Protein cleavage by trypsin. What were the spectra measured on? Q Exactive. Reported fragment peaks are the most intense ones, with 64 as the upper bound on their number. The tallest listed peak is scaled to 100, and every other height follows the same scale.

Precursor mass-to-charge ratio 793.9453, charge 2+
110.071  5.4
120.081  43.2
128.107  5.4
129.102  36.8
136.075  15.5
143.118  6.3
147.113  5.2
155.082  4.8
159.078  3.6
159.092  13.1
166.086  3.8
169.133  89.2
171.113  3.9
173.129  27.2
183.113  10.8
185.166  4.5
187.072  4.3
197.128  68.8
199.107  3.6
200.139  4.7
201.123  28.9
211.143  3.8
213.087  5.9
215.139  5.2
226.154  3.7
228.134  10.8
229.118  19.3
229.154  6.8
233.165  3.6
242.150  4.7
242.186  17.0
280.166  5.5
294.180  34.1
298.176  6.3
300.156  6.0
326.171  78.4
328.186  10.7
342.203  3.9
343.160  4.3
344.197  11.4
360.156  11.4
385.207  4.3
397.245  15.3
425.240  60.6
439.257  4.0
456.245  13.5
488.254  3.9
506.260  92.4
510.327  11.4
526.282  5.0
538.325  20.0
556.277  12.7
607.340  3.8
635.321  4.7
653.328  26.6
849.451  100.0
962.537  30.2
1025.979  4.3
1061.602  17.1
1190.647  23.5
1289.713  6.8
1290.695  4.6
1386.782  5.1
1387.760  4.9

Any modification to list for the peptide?
No reportable modification.

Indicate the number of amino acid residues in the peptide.
It has 14 residues.

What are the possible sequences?
VTPVEVLPVFPDFK (prob. 0.99)

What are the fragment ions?
mz,ion
147.113,y1
294.180,y2
506.260,y4
653.328,y5
849.451,y7
962.537,y8
1061.602,y9
1190.647,y10
1289.713,y11
201.123,b2
298.176,b3
397.245,b4
526.282,b5
129.102,y1-H2O
488.254,y4-H2O
635.321,y5-H2O
183.113,b2-H2O
280.166,b3-H2O
607.340,b6-H2O
173.129,a2
169.133,int PV-CO
171.113,int TP-CO
197.128,int PV
199.107,int TP
211.143,int LP
213.087,int PD
229.118,int VE
326.171,int PVE
328.186,int VEV
342.203,int EVL
344.197,int PVF
360.156,int FPD
425.240,int PVEV
439.257,int EVLP
538.325,int PVEVL
556.277,int PVFPD
120.081,imm. F

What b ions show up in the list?
b2, b3, b4 and b5.